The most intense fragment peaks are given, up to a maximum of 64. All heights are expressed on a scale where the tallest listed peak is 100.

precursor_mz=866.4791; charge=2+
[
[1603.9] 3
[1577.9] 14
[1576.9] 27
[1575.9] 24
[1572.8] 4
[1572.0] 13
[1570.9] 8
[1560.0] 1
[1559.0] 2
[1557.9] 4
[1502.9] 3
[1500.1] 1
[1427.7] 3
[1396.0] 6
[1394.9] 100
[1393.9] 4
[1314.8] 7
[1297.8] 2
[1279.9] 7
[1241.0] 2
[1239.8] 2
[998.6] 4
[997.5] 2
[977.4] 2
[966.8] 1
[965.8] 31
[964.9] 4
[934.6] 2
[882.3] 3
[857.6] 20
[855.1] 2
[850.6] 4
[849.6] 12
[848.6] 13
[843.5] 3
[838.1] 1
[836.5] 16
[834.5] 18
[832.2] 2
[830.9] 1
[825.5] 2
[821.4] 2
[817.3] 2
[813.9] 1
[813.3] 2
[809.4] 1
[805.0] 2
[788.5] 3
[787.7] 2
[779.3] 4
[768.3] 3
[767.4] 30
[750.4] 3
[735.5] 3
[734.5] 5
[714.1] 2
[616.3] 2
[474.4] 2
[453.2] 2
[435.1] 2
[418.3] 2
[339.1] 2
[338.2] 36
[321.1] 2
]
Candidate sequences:
  [TMTpro]-IK[TMTpro]DNAEDYR, probability 0.99
Mods: a TMTpro tag on the N-terminus and a TMTpro tag on K2 | Chemical formula: C63[13C]14H124N16[15N]4O24 | Theoretical neutral mass: 1730.9448 Da | Intensity explained: 53% | Neutral mass: 1730.944 Da
What each peak is:
b7: 1394.9
y2: 338.2
b3: 965.8
y6: 767.4
p-18^2: 857.6
b6: 1279.9
y8: 1314.8
b7 iso1: 1396.0
b8: 1557.9
y7: 882.3
y6-17: 750.4
y6 iso1: 768.3
y3: 453.2
b8 iso1: 1559.0
b1: 418.3
b3 iso1: 966.8

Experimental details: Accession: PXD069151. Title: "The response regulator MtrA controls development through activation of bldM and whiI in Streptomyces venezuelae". The sample originates from Streptomyces venezuelae. Conditions of this sample: strain: NRRL B-65442; material: mycelium from agar colonies; time: 5 days; mixed channels: wild type and mtrA deletion, each on MYM agar and R2YE agar; genome: NZ_CP018074.1. Digestion protease: trypsin. Instrument = Orbitrap Eclipse; fragmentation = CID. Fragment tolerance: 0.5 m/z.